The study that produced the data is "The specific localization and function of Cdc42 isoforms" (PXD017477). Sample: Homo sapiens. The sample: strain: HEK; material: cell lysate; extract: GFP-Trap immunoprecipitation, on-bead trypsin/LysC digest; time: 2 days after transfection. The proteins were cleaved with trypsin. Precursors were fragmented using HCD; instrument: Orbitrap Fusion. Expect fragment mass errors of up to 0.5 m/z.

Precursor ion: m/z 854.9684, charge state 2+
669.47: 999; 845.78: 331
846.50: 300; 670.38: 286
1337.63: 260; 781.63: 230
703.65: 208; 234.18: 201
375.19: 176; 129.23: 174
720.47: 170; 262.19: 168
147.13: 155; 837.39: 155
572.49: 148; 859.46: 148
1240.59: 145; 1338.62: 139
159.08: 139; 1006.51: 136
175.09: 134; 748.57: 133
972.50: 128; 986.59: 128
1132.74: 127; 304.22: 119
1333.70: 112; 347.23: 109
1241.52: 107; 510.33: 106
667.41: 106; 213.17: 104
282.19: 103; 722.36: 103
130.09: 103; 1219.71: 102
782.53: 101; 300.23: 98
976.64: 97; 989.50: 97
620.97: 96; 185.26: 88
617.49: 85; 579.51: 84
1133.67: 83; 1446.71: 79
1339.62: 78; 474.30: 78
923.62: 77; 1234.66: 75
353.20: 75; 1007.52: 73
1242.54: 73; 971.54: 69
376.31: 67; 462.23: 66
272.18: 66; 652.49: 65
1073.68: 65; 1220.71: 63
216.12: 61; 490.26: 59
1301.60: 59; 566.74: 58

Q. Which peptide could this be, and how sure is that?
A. STDWSGVKKPIYLSK (almost certain)

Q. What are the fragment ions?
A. 129.23 [y1-H2O]; 147.13 [y1]; 159.08 [Imm-W]; 216.12 [y2-H2O]; 234.18 [y2]; 304.22 [b3]; 347.23 [y3]; 462.23 [a4]; 490.26 [b4]; 510.33 [y4]; 566.74 [y10^2]; 703.65 [y12^2]; 720.47 [y6]; 845.78 [precursor-H2O^2]; 971.54 [b9-H2O]; 972.50 [b9-NH3]; 976.64 [y8]; 989.50 [b9]; 1132.74 [y10]; 1133.67 [y10 M+1]; 1219.71 [y11]; 1220.71 [y11 M+1]

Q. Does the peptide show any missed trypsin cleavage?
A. The peptide has 1, after K8.